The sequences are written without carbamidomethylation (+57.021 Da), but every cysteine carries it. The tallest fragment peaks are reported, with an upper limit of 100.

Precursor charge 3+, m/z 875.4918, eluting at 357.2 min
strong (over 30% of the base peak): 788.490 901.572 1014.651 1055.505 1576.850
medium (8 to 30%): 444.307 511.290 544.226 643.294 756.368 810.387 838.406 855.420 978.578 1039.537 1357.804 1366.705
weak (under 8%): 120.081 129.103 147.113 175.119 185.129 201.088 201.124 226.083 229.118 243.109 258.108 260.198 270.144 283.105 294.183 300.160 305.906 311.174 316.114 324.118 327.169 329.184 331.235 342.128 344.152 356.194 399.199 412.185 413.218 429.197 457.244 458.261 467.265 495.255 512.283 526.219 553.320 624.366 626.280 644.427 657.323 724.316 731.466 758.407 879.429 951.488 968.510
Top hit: DLAEDVLGNQVLTNQIIGSTVLALK (confidence 99%)
Modifications: none | Formula: C115H198N30O39 | Monoisotopic mass: 2623.4432 Da | Protein's organism: Toxoplasma gondii | Precursor neutral mass: 2623.454 Da
What each peak is: 147.11 -> y1, 260.20 -> y2, 331.24 -> y3, 644.43 -> y6, 731.47 -> y7, 788.49 -> y8, 901.57 -> y9, 1014.65 -> y10, 1357.80 -> y13, 229.12 -> b2, 300.16 -> b3, 429.20 -> b4, 544.23 -> b5, 643.29 -> b6, 1055.51 -> b10, 129.10 -> y1-H2O, 526.22 -> b5-H2O, 201.12 -> a2, 185.13 -> int LA, 201.09 -> int AE, 243.11 -> int NQ, 311.17 -> int LTN-H2O, 316.11 -> int AED, 329.18 -> int LTN, 356.19 -> int NQI, 399.20 -> int GNQV, 413.22 -> int LGNQ, 457.24 -> int LTNQ

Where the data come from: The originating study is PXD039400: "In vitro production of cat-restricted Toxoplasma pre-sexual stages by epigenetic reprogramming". Species listed for the study: Homo sapiens and Toxoplasma gondii RH. Sample conditions: strain: RH AP2XII-1 mAID / AP2XI-2 mAID; material: infected human foreskin fibroblast cells; genotype: AP2XII-1 and AP2XI-2 conditional double knockdown (auxin-inducible degron); treatment: indole-3-acetic acid (AP2 depletion); time: 48 h; medium: DMEM with 10% fetal bovine serum. Cleavage enzyme: trypsin. Instrument for these spectra: Q Exactive HF.